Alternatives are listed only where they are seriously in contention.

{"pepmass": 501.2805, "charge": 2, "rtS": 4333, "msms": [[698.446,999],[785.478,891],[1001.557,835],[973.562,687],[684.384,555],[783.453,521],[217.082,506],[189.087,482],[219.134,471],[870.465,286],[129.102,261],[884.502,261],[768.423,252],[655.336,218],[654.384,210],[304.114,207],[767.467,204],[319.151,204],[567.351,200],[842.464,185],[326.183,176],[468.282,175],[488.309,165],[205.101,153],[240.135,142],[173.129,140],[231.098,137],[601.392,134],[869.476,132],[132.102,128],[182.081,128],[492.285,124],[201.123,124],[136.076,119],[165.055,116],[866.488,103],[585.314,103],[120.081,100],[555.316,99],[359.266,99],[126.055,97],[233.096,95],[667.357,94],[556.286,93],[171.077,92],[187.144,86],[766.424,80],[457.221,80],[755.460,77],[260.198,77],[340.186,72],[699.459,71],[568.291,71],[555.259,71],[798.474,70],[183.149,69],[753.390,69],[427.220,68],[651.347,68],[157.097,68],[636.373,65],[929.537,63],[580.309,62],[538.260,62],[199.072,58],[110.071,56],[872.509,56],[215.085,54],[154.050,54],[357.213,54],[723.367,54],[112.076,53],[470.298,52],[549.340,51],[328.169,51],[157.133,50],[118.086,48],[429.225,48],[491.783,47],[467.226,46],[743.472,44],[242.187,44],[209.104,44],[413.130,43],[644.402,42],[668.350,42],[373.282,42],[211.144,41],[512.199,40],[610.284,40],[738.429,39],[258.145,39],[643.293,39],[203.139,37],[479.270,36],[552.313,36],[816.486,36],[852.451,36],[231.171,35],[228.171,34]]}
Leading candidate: SESPIEKVL (very strong)
Chemical formula: C44H76N10O16
Mass error: +2.4 ppm
Bond coverage: 7 of 8
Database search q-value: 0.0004
Protein match: Microtubule-associated protein 1B (MAP1B, P46821)
Protein positions: 1387-1395
Peak annotations:
  132.102 y1
  189.087 a2
  199.072 b2-H2O
  217.082 b2
  231.171 y2
  304.114 b3
  340.186 int(PIE)
  357.213 int(EKV)
  359.266 y3
  427.220 b8-NH3++
  468.282 int(PIEK)
  470.298 y4-H2O
  488.309 y4
  567.351 int(PIEKV)
  601.392 y5
  643.293 b6
  698.446 y6
  767.467 y7-H2O
  785.478 y7
  842.464 a8
  852.451 b8-H2O
  870.465 b8
  1001.557 precursor

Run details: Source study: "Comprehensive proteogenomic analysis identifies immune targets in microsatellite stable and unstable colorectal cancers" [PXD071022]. The biological source of the sample is Homo sapiens. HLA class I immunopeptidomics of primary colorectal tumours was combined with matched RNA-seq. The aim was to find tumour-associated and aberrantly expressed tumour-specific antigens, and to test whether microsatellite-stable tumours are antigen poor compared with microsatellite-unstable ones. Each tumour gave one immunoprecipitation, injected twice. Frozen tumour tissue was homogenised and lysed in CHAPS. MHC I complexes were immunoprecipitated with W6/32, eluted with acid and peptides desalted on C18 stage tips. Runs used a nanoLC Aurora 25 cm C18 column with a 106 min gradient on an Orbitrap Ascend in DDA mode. Enzyme field: none; sample not digested. The peptides were measured on Orbitrap Ascend.